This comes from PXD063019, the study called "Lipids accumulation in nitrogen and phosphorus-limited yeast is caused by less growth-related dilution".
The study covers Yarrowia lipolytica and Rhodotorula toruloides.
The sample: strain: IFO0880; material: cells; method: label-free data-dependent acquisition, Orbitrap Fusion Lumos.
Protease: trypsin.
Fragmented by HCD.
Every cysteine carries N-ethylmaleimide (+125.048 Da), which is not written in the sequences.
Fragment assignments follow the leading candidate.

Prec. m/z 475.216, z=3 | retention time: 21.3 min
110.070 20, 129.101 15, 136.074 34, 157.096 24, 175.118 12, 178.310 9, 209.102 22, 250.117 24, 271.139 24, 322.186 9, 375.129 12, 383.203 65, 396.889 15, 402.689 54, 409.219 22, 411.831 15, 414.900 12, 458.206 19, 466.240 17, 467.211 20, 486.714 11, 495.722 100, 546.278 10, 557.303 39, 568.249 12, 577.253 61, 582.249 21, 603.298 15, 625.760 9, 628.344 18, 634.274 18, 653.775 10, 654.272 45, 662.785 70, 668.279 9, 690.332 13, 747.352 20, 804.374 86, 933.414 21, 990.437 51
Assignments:
y1: 175.118
y2: 322.186
y3: 409.219
y4: 546.278
y5: 603.298
y6: 690.332
y7: 747.352
y8: 804.374
y8^2: 402.689
y9: 933.414
y9^2: 467.211
y10: 990.437
y10^2: 495.722
y11^2: 577.253
y12^2: 634.274
y13^2: 662.785
b2: 157.096
b3: 271.139
y9-H2O^2: 458.206
y10-H2O^2: 486.714
y11-H2O^2: 568.249
y12-NH3^2: 625.760
y13-H2O^2: 653.775
y13-NH3^2: 654.272
a2: 129.101
immonium H: 110.070
immonium Y: 136.074
Candidate peptides: {"VGNYGEGGSGHSFR": "almost certain"}
PTMs: none; Calculated mass: 1422.6276 Da; Bond coverage: 13 of 13; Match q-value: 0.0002; Order not fixed by the main ion series: none